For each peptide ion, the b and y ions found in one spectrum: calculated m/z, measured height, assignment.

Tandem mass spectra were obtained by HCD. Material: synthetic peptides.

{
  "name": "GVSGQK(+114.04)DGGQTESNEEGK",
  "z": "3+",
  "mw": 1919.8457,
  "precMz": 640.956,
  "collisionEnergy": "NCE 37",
  "mass": [147.113, 157.097, 204.134, 244.129, 301.151, 333.177, 429.209, 462.219, 576.262, 663.294, 746.829, 792.337, 839.369, 882.885, 893.385, 1021.443, 1078.465, 1135.486, 1250.513, 1492.651],
  "relInt": [11, 68, 60, 21, 10, 39, 4, 27, 30, 100, 9, 50, 5, 5, 71, 8, 13, 33, 30, 6],
  "label": ["y1", "b2", "y2", "b3", "b4", "y3", "b5", "y4", "y5", "y6", "y13(2+)", "y7", "y15(2+)", "y16(2+)", "y8", "y9", "y10", "y11", "y12", "y13"]
}

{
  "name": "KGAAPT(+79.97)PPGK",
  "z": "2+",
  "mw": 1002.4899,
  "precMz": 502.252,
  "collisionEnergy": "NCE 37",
  "mass": [147.113, 186.124, 204.134, 257.161, 301.187, 328.198, 398.240, 676.307, 747.344, 875.402],
  "relInt": [7, 3, 7, 8, 30, 21, 100, 9, 3, 9],
  "label": ["y1", "b2", "y2", "b3", "y3", "b4", "y4", "y6", "y7", "y9"]
}

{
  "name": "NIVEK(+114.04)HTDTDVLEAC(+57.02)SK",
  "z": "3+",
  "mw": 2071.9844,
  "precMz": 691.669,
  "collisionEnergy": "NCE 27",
  "mass": [147.113, 228.134, 234.145, 327.203, 394.175, 465.213, 594.255, 634.299, 688.312, 707.339, 806.408, 809.380, 873.902, 921.435, 923.436, 1022.482, 1238.557, 1375.616],
  "relInt": [8, 23, 4, 6, 5, 9, 14, 6, 8, 21, 8, 13, 20, 7, 100, 5, 8, 5],
  "label": ["y1", "b2", "y2", "b3", "y3", "y4", "y5", "b10(2+)", "y12(2+)", "y6", "y7", "y13(2+)", "y14(2+)", "y8", "y15(2+)", "y9", "y11", "y12"]
}

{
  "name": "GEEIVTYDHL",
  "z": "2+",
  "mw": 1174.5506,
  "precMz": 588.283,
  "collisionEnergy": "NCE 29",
  "mass": [132.102, 187.071, 269.161, 316.114, 384.188, 429.198, 528.266, 547.251, 648.299, 747.367, 860.451, 989.494],
  "relInt": [12, 67, 24, 63, 17, 17, 11, 23, 81, 100, 38, 19],
  "label": ["y1", "b2", "y2", "b3", "y3", "b4", "b5", "y4", "y5", "y6", "y7", "y8"]
}

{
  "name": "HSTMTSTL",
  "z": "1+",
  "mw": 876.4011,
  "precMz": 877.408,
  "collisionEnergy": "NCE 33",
  "mass": [225.098, 326.146, 457.186, 558.234, 645.266],
  "relInt": [100, 31, 35, 27, 24],
  "label": ["b2", "b3", "b4", "b5", "b6"]
}

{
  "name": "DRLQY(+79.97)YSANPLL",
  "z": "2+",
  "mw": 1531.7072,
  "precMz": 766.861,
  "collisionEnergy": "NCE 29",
  "mass": [245.186, 272.135, 342.239, 456.282, 503.705, 513.278, 539.224, 596.245, 644.772, 756.308, 919.371, 1006.403, 1077.440, 1191.483],
  "relInt": [2, 2, 31, 2, 3, 2, 3, 12, 10, 5, 6, 5, 13, 100],
  "label": ["y2", "b2", "y3", "y4", "b7(2+)", "b4", "b8(2+)", "b9(2+)", "b10(2+)", "b5", "b6", "b7", "b8", "b9"]
}

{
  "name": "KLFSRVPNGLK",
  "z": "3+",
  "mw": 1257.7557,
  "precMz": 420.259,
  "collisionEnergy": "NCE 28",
  "mass": [147.113, 242.186, 260.197, 317.218, 435.761, 471.780, 500.290, 509.296, 528.314, 556.832, 565.838, 627.382, 870.516, 999.573, 1017.584],
  "relInt": [17, 2, 3, 3, 6, 1, 10, 80, 8, 8, 100, 2, 4, 3, 1],
  "label": ["y1", "b2", "y2", "y3", "y8(2+)", "b8(2+)", "b9(2+)", "y9(2+)", "y5", "b10(2+)", "y10(2+)", "y6", "y8", "b9", "y9"]
}

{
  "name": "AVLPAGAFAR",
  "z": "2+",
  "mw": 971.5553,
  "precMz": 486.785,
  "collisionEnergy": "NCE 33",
  "mass": [171.113, 175.119, 284.197, 345.190, 393.224, 401.732, 464.262, 521.283, 592.320, 689.373, 802.457],
  "relInt": [40, 26, 4, 44, 3, 4, 4, 30, 36, 100, 13],
  "label": ["b2", "y1", "b3", "y7(2+)", "y3", "y8(2+)", "y4", "y5", "y6", "y7", "y8"]
}

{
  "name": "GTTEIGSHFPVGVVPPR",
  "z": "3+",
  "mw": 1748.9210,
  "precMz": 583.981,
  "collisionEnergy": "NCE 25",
  "mass": [159.076, 175.119, 185.116, 234.650, 272.172, 312.695, 369.224, 389.167, 410.756, 468.293, 484.290, 502.251, 514.246, 552.819, 563.780, 567.361, 592.291, 596.335, 624.383, 624.846, 641.825, 681.388, 691.359, 723.451, 745.909, 783.363, 796.433, 820.504, 930.432, 967.572, 1126.553, 1183.574, 1282.643],
  "relInt": [9, 2, 8, 9, 1, 2, 85, 17, 31, 40, 6, 9, 14, 8, 7, 12, 8, 5, 100, 99, 17, 97, 2, 21, 42, 8, 57, 40, 26, 6, 9, 8, 8],
  "label": ["b2", "y1", "y3(2+)", "y4(2+)", "y2", "y6(2+)", "y3", "b4", "y8(2+)", "y4", "y9(2+)", "b5", "b10(2+)", "y10(2+)", "b11(2+)", "y5", "b12(2+)", "y11(2+)", "y6", "y12(2+)", "b13(2+)", "y13(2+)", "b14(2+)", "y7", "y14(2+)", "b8", "y15(2+)", "y8", "b9", "y9", "b11", "b12", "b13"]
}

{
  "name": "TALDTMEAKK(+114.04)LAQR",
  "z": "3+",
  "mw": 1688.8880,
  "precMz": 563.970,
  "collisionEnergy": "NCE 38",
  "mass": [173.092, 175.119, 303.178, 374.215, 429.269, 464.788, 487.299, 594.830, 645.353, 702.867, 729.437, 759.409, 762.334, 857.532, 928.569, 1057.611, 1188.652],
  "relInt": [66, 100, 14, 27, 21, 19, 40, 19, 47, 55, 83, 33, 28, 41, 61, 50, 21],
  "label": ["b2", "y1", "y2", "y3", "y6(2+)", "y7(2+)", "y4", "y9(2+)", "y10(2+)", "y11(2+)", "y5", "y12(2+)", "b7", "y6", "y7", "y8", "y9"]
}

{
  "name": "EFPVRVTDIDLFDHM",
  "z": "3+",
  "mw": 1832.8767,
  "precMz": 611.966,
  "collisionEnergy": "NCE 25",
  "mass": [150.058, 277.118, 287.117, 331.652, 389.165, 402.144, 445.707, 549.213, 662.297, 681.330, 730.864, 777.324, 779.390, 890.408, 944.484, 1005.435, 1106.482],
  "relInt": [1, 10, 6, 3, 1, 6, 3, 21, 16, 8, 5, 23, 100, 3, 1, 5, 1],
  "label": ["y1", "b2", "y2", "y5(2+)", "y6(2+)", "y3", "y7(2+)", "y4", "y5", "y11(2+)", "y12(2+)", "y6", "y13(2+)", "y7", "b8", "y8", "y9"]
}